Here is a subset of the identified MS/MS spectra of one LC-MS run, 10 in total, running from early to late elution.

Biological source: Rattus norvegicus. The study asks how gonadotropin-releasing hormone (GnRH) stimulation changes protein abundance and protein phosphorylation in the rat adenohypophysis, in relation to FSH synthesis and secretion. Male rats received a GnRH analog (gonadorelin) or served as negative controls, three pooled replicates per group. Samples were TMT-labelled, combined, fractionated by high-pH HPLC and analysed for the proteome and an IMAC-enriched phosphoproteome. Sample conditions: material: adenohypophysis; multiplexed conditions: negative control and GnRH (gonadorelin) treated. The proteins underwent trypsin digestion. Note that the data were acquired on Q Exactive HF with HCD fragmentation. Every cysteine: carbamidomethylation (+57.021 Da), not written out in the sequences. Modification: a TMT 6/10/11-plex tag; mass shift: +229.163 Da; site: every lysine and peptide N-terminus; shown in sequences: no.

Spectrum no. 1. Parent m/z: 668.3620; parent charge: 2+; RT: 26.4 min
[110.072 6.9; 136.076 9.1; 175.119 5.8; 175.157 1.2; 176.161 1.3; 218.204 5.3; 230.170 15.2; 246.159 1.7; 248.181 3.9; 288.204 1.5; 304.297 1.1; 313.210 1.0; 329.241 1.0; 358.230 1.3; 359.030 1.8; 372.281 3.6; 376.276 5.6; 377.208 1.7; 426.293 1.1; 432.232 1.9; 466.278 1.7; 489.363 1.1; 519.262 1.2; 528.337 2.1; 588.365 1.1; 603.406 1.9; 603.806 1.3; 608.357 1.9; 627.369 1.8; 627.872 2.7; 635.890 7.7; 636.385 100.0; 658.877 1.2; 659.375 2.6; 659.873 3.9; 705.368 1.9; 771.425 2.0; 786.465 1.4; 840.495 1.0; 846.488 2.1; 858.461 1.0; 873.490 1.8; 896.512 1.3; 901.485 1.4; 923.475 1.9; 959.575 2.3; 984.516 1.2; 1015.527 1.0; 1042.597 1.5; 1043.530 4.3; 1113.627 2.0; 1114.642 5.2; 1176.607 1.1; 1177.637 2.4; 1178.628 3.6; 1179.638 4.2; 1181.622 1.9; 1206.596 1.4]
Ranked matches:
* SDSVSPVM(+15.99)IR [0.90]
Bond coverage: 6 of 9
Observed mass: 1334.709 Da
Peaks accounted for:
175.119: y1
230.170: tag ion
288.204: y2
432.232: b2
519.262: b3
705.368: b5
840.495: y8-CH4SO
873.490: a7
901.485: b7

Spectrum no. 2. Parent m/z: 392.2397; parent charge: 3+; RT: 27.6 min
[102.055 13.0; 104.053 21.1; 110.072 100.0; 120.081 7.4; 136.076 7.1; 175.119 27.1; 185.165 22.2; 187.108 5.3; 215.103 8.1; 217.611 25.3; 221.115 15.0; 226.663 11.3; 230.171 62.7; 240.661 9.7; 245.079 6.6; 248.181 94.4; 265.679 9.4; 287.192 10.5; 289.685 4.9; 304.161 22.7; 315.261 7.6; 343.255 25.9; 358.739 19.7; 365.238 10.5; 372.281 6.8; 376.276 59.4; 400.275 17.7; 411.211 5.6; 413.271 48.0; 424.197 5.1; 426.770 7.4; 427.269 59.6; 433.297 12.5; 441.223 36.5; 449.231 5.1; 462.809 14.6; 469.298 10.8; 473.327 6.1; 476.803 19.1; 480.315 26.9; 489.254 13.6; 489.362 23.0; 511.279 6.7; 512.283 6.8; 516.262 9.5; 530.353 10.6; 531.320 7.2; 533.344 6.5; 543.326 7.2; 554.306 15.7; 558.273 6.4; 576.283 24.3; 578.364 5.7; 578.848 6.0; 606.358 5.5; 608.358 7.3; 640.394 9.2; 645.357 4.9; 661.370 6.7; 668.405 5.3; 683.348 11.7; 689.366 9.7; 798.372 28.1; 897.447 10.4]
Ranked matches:
* GLMNPGK [0.90]
Bond coverage: 6 of 6
Observed mass: 1173.697 Da
Peaks accounted for:
104.053: imm(M)
230.171: tag ion
265.679: y3²⁺
287.192: b1
372.281: a2
376.276: y1
400.275: b2
433.297: y2
530.353: y3
531.320: b3
645.357: b4

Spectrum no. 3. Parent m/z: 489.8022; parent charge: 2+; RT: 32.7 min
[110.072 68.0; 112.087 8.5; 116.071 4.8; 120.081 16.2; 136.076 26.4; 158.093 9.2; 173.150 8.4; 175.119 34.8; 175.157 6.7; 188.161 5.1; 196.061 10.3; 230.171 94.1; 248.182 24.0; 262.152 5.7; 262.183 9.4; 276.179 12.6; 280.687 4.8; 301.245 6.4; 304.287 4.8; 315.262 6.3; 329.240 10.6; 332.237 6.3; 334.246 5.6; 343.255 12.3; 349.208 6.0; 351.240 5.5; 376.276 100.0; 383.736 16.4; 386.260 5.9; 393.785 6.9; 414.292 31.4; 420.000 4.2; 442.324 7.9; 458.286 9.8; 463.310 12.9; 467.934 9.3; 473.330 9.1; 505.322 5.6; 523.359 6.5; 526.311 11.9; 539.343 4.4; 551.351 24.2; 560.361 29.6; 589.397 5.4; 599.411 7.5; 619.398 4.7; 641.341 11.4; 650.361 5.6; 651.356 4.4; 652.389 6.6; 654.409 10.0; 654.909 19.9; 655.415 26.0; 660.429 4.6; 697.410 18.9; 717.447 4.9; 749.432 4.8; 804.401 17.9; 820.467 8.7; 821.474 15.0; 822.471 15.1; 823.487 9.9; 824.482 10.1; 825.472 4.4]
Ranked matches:
* VLFAGSR [0.90]
Bond coverage: 6 of 6
Observed mass: 977.590 Da
Peaks accounted for:
112.087: imm(R-NH3)
120.081: imm(F)
158.093: y1-NH3
175.119: y1
230.171: tag ion
262.152: y2
301.245: a1
329.240: b1
442.324: b2
589.397: b3
650.361: y6
660.429: b4
717.447: b5
Likely co-fragmented peptide: LAHLYDTLHR [z=3] - b2 414.292, y4 526.311, b3 551.351, y5 641.341, y6 804.401

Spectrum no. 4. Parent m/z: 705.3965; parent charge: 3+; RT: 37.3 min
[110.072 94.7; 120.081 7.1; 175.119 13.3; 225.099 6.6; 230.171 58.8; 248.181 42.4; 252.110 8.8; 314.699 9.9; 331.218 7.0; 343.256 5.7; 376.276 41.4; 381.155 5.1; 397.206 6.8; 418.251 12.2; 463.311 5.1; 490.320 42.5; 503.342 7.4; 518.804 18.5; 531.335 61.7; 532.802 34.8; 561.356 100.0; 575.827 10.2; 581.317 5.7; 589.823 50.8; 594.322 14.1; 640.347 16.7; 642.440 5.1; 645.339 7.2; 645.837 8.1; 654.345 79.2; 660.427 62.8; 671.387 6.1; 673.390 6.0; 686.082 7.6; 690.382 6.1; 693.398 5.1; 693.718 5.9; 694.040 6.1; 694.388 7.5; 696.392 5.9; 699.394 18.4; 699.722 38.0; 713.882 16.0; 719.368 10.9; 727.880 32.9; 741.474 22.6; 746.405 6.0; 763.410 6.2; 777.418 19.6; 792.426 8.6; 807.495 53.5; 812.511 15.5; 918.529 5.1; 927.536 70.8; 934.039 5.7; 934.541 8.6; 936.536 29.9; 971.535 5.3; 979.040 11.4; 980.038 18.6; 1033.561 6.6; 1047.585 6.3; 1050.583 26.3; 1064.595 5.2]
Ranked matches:
* TSIPIADHNEFVANK [0.99]
Bond coverage: 13 of 14
Observed mass: 2113.168 Da
Peaks accounted for:
110.072: imm(H)
120.081: imm(F)
230.171: tag ion
252.110: internal-HN
331.218: b1
376.276: y1
381.155: internal-HNE
418.251: b2
490.320: y2
503.342: a3
531.335: b3
532.802: b8²⁺
561.356: y3
589.823: b9²⁺
594.322: y8²⁺
645.339: b10-H2O²⁺
645.837: b10-NH3²⁺
654.345: b10²⁺
660.427: y4
699.394: precursor-H2O³⁺
699.722: precursor-NH3³⁺
719.368: b11-NH3²⁺
727.880: b11²⁺
741.474: b5
777.418: b12²⁺
792.426: y12²⁺
807.495: y5
812.511: b6
918.529: y6-H2O
927.536: b7
936.536: y6
1033.561: y7-NH3
1050.583: y7
1064.595: b8

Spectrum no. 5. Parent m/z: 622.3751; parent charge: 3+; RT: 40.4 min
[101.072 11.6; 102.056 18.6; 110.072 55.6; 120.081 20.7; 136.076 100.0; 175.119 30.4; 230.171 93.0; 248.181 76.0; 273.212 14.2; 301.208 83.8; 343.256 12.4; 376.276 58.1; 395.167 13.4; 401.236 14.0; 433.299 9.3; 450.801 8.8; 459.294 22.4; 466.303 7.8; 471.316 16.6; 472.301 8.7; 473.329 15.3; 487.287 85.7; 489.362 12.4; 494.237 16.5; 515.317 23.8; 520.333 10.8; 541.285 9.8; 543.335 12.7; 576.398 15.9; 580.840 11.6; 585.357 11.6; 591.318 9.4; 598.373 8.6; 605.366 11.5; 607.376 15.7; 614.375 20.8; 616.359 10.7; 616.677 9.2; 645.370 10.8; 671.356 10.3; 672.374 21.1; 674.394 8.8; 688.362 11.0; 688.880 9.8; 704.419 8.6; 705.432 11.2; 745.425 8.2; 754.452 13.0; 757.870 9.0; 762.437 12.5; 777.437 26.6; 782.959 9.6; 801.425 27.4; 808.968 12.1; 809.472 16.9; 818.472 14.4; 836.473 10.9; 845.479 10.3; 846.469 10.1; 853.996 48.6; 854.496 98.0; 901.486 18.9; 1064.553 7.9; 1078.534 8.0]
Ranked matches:
* ALKEEMESLK [0.98]
Bond coverage: 7 of 9
Observed mass: 1864.103 Da
Peaks accounted for:
102.056: imm(E)
230.171: tag ion
273.212: a1
301.208: b1
376.276: y1
450.801: b4²⁺
489.362: y2
515.317: b5²⁺
576.398: y3
580.840: b6²⁺
616.359: precursor-H2O³⁺
645.370: b7²⁺
688.880: b8²⁺
705.432: y4
745.425: b9²⁺
782.959: y9²⁺
818.472: y5-H2O
836.473: y5

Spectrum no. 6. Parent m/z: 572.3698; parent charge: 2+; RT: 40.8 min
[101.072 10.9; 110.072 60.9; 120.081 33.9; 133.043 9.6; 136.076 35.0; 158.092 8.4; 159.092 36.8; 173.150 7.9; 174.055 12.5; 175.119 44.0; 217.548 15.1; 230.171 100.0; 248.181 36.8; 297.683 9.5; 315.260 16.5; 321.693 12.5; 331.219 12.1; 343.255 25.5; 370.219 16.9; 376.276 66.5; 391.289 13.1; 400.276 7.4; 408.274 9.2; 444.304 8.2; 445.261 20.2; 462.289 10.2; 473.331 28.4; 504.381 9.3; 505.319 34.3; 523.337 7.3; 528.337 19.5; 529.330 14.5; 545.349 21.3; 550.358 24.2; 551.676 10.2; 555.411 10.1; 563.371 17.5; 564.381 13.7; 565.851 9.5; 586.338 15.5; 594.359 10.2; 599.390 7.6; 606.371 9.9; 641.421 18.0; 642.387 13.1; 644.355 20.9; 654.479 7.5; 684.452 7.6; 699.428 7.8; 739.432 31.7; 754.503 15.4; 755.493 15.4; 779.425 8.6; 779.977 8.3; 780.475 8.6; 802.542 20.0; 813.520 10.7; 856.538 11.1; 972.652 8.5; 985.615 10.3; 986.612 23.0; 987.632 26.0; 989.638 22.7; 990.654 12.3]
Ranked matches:
* TLTPLTLR [0.90]
Bond coverage: 6 of 7
Observed mass: 1142.725 Da
Peaks accounted for:
158.092: y1-NH3
175.119: y1
230.171: tag ion
331.219: b1
444.304: b2
545.349: b3
563.371: precursor-H2O²⁺
599.390: y5
755.493: b5
813.520: y7
856.538: b6

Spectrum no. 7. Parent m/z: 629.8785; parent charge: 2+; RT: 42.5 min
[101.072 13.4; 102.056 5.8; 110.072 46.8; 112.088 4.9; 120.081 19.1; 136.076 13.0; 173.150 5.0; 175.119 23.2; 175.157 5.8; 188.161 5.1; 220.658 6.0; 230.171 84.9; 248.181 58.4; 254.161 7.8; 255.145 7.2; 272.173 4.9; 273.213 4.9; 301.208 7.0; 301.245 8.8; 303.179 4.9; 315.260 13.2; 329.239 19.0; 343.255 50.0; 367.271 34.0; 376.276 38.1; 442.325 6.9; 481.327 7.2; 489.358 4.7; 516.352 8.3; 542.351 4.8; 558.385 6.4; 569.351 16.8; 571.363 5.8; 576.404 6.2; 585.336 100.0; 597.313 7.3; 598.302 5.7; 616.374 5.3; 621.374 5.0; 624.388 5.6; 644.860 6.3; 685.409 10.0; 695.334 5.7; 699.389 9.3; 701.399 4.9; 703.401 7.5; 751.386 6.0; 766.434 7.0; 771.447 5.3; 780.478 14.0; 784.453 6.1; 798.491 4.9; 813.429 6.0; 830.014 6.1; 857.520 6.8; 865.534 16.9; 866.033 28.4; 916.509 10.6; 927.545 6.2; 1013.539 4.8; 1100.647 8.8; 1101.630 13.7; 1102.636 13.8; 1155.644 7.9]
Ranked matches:
* AQLFALNPR [0.90]
Bond coverage: 4 of 8
Observed mass: 1257.742 Da
Peaks accounted for:
101.072: imm(Q)
112.088: imm(R-NH3)
120.081: imm(F)
175.119: y1
230.171: tag ion
254.161: y2-H2O
255.145: y2-NH3
272.173: y2
273.213: a1
301.208: b1
542.351: b3
621.374: precursor-NH3²⁺

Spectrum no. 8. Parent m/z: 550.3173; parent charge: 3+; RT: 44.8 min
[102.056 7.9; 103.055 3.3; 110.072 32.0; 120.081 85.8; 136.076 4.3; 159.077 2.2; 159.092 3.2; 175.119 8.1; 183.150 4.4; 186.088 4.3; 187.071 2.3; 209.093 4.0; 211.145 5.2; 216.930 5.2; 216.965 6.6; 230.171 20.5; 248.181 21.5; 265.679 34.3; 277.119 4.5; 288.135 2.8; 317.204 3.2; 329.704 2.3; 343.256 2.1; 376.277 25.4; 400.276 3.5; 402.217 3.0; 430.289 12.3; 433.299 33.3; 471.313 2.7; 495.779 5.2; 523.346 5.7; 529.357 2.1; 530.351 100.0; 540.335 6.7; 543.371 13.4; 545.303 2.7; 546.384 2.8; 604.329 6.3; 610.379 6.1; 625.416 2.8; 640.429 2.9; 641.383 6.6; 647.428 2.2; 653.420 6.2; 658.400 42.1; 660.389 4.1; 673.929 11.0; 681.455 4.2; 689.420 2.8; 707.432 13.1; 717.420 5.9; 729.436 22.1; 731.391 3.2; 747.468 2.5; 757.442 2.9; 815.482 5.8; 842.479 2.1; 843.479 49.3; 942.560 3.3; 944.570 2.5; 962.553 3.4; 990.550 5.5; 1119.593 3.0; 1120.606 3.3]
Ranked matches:
* SLLDANFEPGK [0.99]
Bond coverage: 10 of 10
Observed mass: 1647.930 Da
Peaks accounted for:
102.056: imm(E)
120.081: imm(F)
159.077: internal-DA-CO
186.088: internal-AN
187.071: internal-DA
230.171: tag ion
265.679: y3²⁺
277.119: internal-FE
317.204: b1
376.277: y1
430.289: b2
433.299: y2
530.351: y3
543.371: b3
641.383: y4-H2O
658.400: b4
729.436: b5
815.482: a6
843.479: b6
962.553: a7
990.550: b7
1119.593: b8
1120.606: b8 iso1

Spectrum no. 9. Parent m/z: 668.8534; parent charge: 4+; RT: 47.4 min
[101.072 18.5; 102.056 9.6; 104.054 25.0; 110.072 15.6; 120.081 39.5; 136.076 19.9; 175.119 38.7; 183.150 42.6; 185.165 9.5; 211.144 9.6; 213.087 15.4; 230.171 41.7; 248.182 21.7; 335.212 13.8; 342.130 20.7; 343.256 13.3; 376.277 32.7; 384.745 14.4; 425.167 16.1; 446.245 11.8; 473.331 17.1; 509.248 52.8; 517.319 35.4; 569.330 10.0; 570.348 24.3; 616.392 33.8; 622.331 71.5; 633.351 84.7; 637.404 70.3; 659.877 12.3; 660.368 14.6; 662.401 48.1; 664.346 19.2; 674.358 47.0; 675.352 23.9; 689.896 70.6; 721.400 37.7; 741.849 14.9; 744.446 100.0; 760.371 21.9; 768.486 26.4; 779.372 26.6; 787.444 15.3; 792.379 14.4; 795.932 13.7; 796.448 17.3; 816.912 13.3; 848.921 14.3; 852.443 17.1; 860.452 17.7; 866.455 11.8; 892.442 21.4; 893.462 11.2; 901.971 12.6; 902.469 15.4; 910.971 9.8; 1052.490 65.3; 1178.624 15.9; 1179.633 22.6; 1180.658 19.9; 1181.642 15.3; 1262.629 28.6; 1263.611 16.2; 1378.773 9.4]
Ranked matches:
* KCFIEEIPDETMVIGNYR [0.99]
Bond coverage: 9 of 17
Observed mass: 2671.384 Da
Peaks accounted for:
102.056: imm(E)
104.054: imm(M)
120.081: imm(F)
136.076: imm(Y)
175.119: y1
230.171: tag ion
342.130: internal-PDE
509.248: y4
622.331: y5
633.351: b6²⁺
664.346: precursor-H2O⁴⁺
689.896: b7²⁺
721.400: y6
760.371: y13-NH3²⁺
795.932: b9²⁺
852.443: y7
860.452: b10²⁺
901.971: b11-H2O²⁺
902.469: b11-NH3²⁺
910.971: b11²⁺
1378.773: b7

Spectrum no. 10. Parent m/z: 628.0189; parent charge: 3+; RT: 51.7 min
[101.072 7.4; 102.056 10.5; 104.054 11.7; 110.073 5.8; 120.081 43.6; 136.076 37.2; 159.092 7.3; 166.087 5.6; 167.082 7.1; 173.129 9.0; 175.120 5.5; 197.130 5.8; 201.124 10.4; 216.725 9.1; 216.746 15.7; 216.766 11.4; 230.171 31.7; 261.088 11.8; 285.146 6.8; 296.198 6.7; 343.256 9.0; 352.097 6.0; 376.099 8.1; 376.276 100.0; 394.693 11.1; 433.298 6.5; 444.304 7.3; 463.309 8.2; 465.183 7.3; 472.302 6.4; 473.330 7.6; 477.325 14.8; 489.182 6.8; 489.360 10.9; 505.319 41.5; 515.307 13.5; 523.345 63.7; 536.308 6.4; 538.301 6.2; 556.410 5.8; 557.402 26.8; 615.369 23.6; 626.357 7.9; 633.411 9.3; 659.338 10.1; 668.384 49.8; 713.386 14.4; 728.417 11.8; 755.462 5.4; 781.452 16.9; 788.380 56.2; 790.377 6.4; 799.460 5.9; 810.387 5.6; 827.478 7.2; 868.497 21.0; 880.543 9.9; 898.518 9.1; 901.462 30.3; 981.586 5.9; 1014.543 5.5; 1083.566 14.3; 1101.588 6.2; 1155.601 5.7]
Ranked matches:
* DWQEIISLYEK [0.99]
Bond coverage: 8 of 10
Observed mass: 1881.035 Da
Peaks accounted for:
101.072: imm(Q)
102.056: imm(E)
136.076: imm(Y)
159.092: imm(W)
173.129: internal-IS-CO
201.124: internal-IS
230.171: tag ion
376.276: y1
505.319: y2
659.338: b3
668.384: y3
788.380: b4
868.497: y5
901.462: b5
981.586: y6
1014.543: b6
1083.566: b7-H2O
1101.588: b7